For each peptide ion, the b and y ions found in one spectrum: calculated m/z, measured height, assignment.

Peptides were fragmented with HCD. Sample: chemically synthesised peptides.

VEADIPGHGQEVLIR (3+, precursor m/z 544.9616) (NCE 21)
pic 175.119 / 0.01 <y1+> | pic 229.118 / 0.35 <b2+> | pic 288.203 / 0.01 <y2+> | pic 300.155 / 0.04 <b3+> | pic 401.287 / 0.01 <y3+> |
pic 410.203 / 0.01 <b8++> | pic 415.182 / 0.03 <b4+> | pic 476.272 / 0.01 <y8++> | pic 500.355 / 0.01 <y4+> | pic 502.743 / 0.01 <b10++> |
pic 504.783 / 0.01 <y9++> | pic 528.266 / 0.03 <b5+> | pic 553.309 / 0.35 <y10++> | pic 567.265 / 0.01 <b11++> | pic 609.851 / 0.10 <y11++> |
pic 616.799 / 0.01 <b12++> | pic 629.398 / 0.01 <y5+> | pic 667.365 / 0.14 <y12++> | pic 673.341 / 0.01 <b13++> | pic 702.883 / 1.00 <y13++> |
pic 757.457 / 0.01 <y6+> | pic 767.405 / 0.16 <y14++> | pic 814.478 / 0.01 <y7+> | pic 1008.559 / 0.01 <y9+> | pic 1105.611 / 0.01 <y10+>

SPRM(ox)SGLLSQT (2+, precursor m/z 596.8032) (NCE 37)
pic 120.066 / 0.11 <y1+> | pic 185.092 / 0.03 <b2+> | pic 248.124 / 0.10 <y2+> | pic 316.645 / 0.08 <b6++> | pic 335.156 / 0.04 <y3+> |
pic 341.193 / 0.06 <b3+> | pic 373.187 / 0.10 <b7++> | pic 429.729 / 0.04 <b8++> | pic 473.245 / 0.03 <b9++> | pic 488.229 / 0.03 <b4+> |
pic 575.261 / 0.03 <b5+> | pic 632.282 / 0.26 <b6+> | pic 745.366 / 1.00 <b7+> | pic 858.450 / 0.41 <b8+> | pic 945.482 / 0.15 <b9+> |
pic 1073.541 / 0.01 <b10+>

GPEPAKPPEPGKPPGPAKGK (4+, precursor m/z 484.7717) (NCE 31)
pic 147.113 / 0.02 <y1+> | pic 155.081 / 0.88 <b2+> | pic 204.134 / 0.07 <y2+> | pic 250.663 / 0.01 <y5++> | pic 284.124 / 0.47 <b3+> |
pic 327.700 / 0.05 <y7++> | pic 332.229 / 0.02 <y3+> | pic 339.184 / 0.02 <b7++> | pic 345.210 / 0.16 <y11+++> | pic 376.227 / 0.81 <y8++> |
pic 381.177 / 0.01 <b4+> | pic 387.711 / 0.04 <b8++> | pic 403.266 / 0.01 <y4+> | pic 420.575 / 0.01 <y13+++> | pic 440.274 / 0.02 <y9++> |
pic 452.926 / 0.26 <y14+++> | pic 468.785 / 0.02 <y10++> | pic 495.624 / 0.09 <y15+++> | pic 517.311 / 0.60 <y11++> | pic 519.303 / 0.02 <y16+++> |
pic 551.654 / 1.00 <y17+++> | pic 557.341 / 0.04 <y6+> | pic 578.318 / 0.01 <b18+++> | pic 580.309 / 0.02 <b6+> | pic 581.833 / 0.01 <y12++> |
pic 594.668 / 0.06 <y18+++> | pic 630.359 / 0.11 <y13++> | pic 654.393 / 0.19 <y7+> | pic 677.362 / 0.01 <b7+> | pic 678.885 / 0.80 <y14++> |
pic 742.933 / 0.06 <y15++> | pic 751.446 / 0.45 <y8+> | pic 774.414 / 0.02 <b8+> | pic 778.451 / 0.04 <y16++> | pic 936.562 / 0.01 <y10+> |
pic 1033.615 / 0.03 <y11+> | pic 1259.711 / 0.01 <y13+>

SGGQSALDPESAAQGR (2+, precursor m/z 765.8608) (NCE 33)
pic 145.061 / 0.08 <b2+> | pic 175.119 / 0.08 <y1+> | pic 202.082 / 0.05 <b3+> | pic 232.140 / 0.04 <y2+> | pic 330.141 / 0.12 <b4+> |
pic 360.199 / 0.03 <y3+> | pic 408.204 / 0.02 <y8++> | pic 417.173 / 0.03 <b5+> | pic 431.236 / 0.06 <y4+> | pic 488.210 / 0.07 <b6+> |
pic 502.273 / 0.04 <y5+> | pic 589.305 / 0.08 <y6+> | pic 601.294 / 0.02 <b7+> | pic 716.321 / 0.03 <b8+> | pic 718.348 / 0.03 <y7+> |
pic 722.345 / 0.02 <y15++> | pic 815.401 / 1.00 <y8+> | pic 930.428 / 0.27 <y9+> | pic 1043.512 / 0.19 <y10+> | pic 1114.549 / 0.10 <y11+> |
pic 1201.581 / 0.10 <y12+>

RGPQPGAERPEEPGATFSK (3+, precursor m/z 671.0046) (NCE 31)
pic 147.113 / 0.47 <y1+> | pic 234.145 / 0.61 <y2+> | pic 381.213 / 0.16 <y3+> | pic 439.241 / 0.11 <b4+> | pic 475.252 / 0.16 <b9++> |
pic 482.261 / 0.06 <y4+> | pic 531.759 / 0.06 <y10++> | pic 588.299 / 0.20 <b11++> | pic 652.821 / 0.65 <b12++> | pic 707.372 / 0.18 <y7+> |
pic 729.858 / 0.18 <b14++> | pic 738.360 / 0.07 <y14++> | pic 765.376 / 0.55 <b15++> | pic 786.886 / 0.06 <y15++> | pic 793.395 / 0.16 <b8+> |
pic 815.900 / 1.00 <b16++> | pic 889.434 / 0.95 <b17++> | pic 899.442 / 0.06 <y17++> | pic 927.953 / 0.13 <y18++> | pic 932.950 / 0.59 <b18++> |
pic 1062.510 / 0.12 <y10+>

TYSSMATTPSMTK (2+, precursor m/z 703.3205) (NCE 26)
pic 147.113 / 0.04 <y1+> | pic 248.160 / 0.04 <y2+> | pic 265.118 / 0.45 <b2+> | pic 352.150 / 0.11 <b3+> | pic 379.201 / 0.02 <y3+> |
pic 439.182 / 0.04 <b4+> | pic 466.233 / 0.01 <y4+> | pic 484.233 / 0.02 <y9++> | pic 563.286 / 0.38 <y5+> | pic 570.223 / 0.03 <b5+> |
pic 571.265 / 0.02 <y11++> | pic 641.260 / 0.03 <b6+> | pic 652.797 / 0.02 <y12++> | pic 664.333 / 0.22 <y6+> | pic 742.308 / 0.02 <b7+> |
pic 765.381 / 0.44 <y7+> | pic 836.418 / 0.64 <y8+> | pic 843.355 / 0.01 <b8+> | pic 967.459 / 0.25 <y9+> | pic 1054.491 / 0.33 <y10+> |
pic 1141.523 / 1.00 <y11+> | pic 1158.481 / 0.01 <b11+> | pic 1304.586 / 0.01 <y12+>

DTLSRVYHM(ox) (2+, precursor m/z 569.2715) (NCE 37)
pic 166.053 / 0.47 <y1+> | pic 217.082 / 0.22 <b2+> | pic 287.153 / 0.03 <b5++> | pic 303.112 / 0.27 <y2+> | pic 330.166 / 0.02 <b3+> |
pic 336.687 / 0.01 <b6++> | pic 417.198 / 0.03 <b4+> | pic 461.234 / 0.04 <y7++> | pic 466.175 / 0.05 <y3+> | pic 486.749 / 0.12 <b8++> |
pic 511.758 / 0.05 <y8++> | pic 565.244 / 0.02 <y4+> | pic 573.299 / 0.40 <b5+> | pic 672.367 / 0.39 <b6+> | pic 835.431 / 1.00 <b7+> |
pic 921.461 / 0.07 <y7+> | pic 972.490 / 0.16 <b8+>

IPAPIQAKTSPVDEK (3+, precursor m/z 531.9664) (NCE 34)
pic 147.113 / 0.09 <y1+> | pic 211.144 / 0.16 <b2+> | pic 276.155 / 0.27 <y2+> | pic 282.181 / 0.04 <b3+> | pic 294.155 / 0.02 <y5++> |
pic 337.671 / 0.01 <y6++> | pic 379.234 / 0.04 <b4+> | pic 391.182 / 0.08 <y3+> | pic 452.243 / 0.01 <y8++> | pic 487.761 / 0.01 <y9++> |
pic 490.251 / 0.02 <y4+> | pic 492.318 / 0.01 <b5+> | pic 504.298 / 0.01 <b10++> | pic 551.791 / 0.09 <y10++> | pic 587.304 / 0.14 <y5+> |
pic 608.333 / 0.07 <y11++> | pic 620.377 / 0.01 <b6+> | pic 656.859 / 1.00 <y12++> | pic 659.872 / 0.01 <b13++> | pic 674.336 / 0.09 <y6+> |
pic 691.414 / 0.01 <b7+> | pic 692.378 / 0.34 <y13++> | pic 740.904 / 0.25 <y14++> | pic 775.383 / 0.16 <y7+> | pic 903.478 / 0.07 <y8+> |
pic 974.515 / 0.11 <y9+> | pic 1007.588 / 0.01 <b10+> | pic 1102.574 / 0.06 <y10+> | pic 1215.658 / 0.02 <y11+> | pic 1312.711 / 0.02 <y12+>